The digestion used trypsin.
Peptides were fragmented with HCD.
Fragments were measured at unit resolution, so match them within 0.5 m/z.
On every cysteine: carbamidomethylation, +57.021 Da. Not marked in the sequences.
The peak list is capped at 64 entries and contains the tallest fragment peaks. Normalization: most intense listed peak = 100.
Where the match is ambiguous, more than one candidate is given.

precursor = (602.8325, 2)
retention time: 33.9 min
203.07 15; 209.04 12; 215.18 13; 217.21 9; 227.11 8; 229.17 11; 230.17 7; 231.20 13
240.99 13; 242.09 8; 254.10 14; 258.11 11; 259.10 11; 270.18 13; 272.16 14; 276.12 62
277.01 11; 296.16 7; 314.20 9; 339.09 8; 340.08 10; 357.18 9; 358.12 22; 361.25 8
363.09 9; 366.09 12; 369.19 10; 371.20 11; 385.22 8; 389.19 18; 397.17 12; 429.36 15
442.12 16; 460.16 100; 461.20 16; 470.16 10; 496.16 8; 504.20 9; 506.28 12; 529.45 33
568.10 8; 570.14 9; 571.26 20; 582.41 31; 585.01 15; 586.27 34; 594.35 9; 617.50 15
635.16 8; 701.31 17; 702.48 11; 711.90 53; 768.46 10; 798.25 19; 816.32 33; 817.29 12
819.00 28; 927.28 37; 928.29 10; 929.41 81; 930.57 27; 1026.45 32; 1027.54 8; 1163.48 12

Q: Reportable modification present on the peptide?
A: No, there is none to report.

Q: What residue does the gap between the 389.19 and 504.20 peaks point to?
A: Here the gap is 115.01, a match for aspartate (D) with its residue mass of 115.03.

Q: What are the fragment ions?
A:
460.16,y4
929.41,y8
276.12,y2 or b2
529.45,y9^2
816.32,y7
930.57,y8 isotope
571.26,y5-NH3
389.19,b3
701.31,y6
461.20,y4 isotope
442.12,y4-H2O
817.29,y7 isotope
258.11,b2-H2O or y2-H2O
371.20,b3-H2O
504.20,b4
363.09,y3
361.25,a3

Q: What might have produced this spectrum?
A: FKLDLQPSEK
How sure: almost certain, 99%
Other contenders: none found

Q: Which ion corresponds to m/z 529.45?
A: m/z 529.45, ion y9^2, the last 9 residues (KLDLQPSEK), charge 2+.

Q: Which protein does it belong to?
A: Tryptophan synthase alpha chain (trpA, P07601), residues 2 to 11.

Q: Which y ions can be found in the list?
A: y3, y4, y6, y7, y8 and y9.